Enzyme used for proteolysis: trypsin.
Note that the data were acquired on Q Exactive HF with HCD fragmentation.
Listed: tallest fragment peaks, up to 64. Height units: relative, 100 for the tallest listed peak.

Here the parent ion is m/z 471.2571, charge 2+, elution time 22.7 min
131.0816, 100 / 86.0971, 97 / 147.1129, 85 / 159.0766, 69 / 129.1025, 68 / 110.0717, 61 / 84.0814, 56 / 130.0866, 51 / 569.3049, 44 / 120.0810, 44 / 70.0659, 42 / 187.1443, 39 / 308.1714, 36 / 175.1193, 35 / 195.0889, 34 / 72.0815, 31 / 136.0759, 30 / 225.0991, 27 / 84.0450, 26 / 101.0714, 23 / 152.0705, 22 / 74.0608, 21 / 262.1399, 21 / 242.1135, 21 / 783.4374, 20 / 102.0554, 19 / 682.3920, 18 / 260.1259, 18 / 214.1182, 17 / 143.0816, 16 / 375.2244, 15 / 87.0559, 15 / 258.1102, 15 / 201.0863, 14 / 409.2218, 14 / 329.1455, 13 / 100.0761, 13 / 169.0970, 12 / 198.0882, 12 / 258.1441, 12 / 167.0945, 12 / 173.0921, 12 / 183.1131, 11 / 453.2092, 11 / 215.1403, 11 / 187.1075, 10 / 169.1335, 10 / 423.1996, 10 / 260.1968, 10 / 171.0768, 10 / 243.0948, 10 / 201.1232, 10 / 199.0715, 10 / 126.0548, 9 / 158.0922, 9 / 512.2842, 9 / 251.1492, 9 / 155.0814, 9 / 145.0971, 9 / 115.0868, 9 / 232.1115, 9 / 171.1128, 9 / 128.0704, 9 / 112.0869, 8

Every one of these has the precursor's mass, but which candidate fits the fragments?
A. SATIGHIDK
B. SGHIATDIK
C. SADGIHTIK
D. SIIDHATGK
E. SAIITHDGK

Pick A, SATIGHIDK.

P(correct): 0.99
Fragment ions: 74.0608 (Imm-T), 84.0814 (Imm-K-NH3), 86.0971 (Imm-L/I), 110.0717 (Imm-H), 129.1025 (y1-H2O), 130.0866 (y1-NH3), 131.0816 (a2), 145.0971 (internal AT-CO), 147.1129 (y1), 155.0814 (internal AT-H2O), 159.0766 (b2), 167.0945 (internal GH-CO), 171.1128 (internal IG), 173.0921 (internal AT), 187.1443 (internal TI-CO), 195.0889 (internal GH), 215.1403 (internal TI), 242.1135 (b3-H2O), 251.1492 (internal HI), 260.1259 (b3), 262.1399 (y2), 308.1714 (internal IGH), 375.2244 (y3), 409.2218 (internal TIGH), 423.1996 (internal GHID), 512.2842 (y4), 569.3049 (y5), 682.3920 (y6), 783.4374 (y7)